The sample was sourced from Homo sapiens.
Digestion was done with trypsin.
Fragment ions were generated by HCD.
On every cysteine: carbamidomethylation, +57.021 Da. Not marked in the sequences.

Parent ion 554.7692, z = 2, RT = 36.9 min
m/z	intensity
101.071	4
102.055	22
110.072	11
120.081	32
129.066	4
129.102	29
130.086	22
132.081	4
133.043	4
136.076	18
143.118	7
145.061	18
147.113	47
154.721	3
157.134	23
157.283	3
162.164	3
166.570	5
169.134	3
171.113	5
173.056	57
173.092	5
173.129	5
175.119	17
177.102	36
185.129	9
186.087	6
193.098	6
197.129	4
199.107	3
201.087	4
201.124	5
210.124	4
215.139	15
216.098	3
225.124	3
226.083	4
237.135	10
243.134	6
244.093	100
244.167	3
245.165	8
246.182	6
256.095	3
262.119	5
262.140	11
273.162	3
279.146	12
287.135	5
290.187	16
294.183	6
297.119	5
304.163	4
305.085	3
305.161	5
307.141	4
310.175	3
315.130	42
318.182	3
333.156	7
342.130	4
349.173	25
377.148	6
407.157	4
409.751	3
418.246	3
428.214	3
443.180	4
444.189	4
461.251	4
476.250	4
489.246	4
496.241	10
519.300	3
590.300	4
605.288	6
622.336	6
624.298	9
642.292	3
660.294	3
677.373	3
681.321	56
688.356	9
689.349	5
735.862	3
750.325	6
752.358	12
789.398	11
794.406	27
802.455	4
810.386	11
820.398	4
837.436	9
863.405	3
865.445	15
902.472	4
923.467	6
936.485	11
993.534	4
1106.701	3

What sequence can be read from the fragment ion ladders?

With m/z 554.7692 and charge 2+, the precursor has a neutral mass of 1107.524 Da.

y series from the C-terminal end, starting value H2O + H+ (19.018):
y1 147.113: +128.095 = K
y2 262.140: +115.027 = D
y3 349.173: +87.033 = S
y4 496.241: +147.068 = F
y? 624.298: +128.057 = a mass that would fit Q, or A + G
y? 681.321: +57.023 = G
y? 794.406: +113.085 = L/I
y? 865.445: +71.039 = A
y? 936.485: +71.040 = A
Mass difference, last y ion to MH+: 172.05 = a mass that would fit D + G

b ions: N-terminus first, starting mass one proton (1.007):
b? 173.056: +172.049 = a mass that would fit D + G
b? 244.093: +71.037 = A
b? 315.130: +71.037 = A
b? 428.214: +113.084 = L/I

Combined: [172.049]AALG[128.057]FSDK. These steps give only the mass of each gap. L is written for L/I.

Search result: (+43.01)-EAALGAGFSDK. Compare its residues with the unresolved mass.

Gap 172.049 -> (+43.01)-E (172.048)
Gap 128.057 -> AG (128.059)
Total: 1107.520 Da calculated, 1107.524 Da from the precursor.

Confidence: very high
Labelled peaks:
147.113,y1 +K
262.140,y2 +D
349.173,y3 +S
496.241,y4 +F
624.298,y6 +AG
681.321,y7 +G
794.406,y8 +L
865.445,y9 +A
936.485,y10 +A
173.056,b1 +(+43.01)-E
244.093,b2 +A
315.130,b3 +A
428.214,b4 +L
129.102,y1-H2O
130.086,y1-NH3
226.083,b2-H2O
297.119,b3-H2O
145.061,a1
216.098,a2
287.135,a3
101.071,internal-GA-CO
129.066,internal-GA
143.118,internal-LG-CO
157.134,internal-AL-CO
171.113,internal-LG
185.129,internal-AL
186.087,internal-GAG
333.156,internal-GAGF
407.157,internal-GFSD
102.055,imm(E)
120.081,imm(F)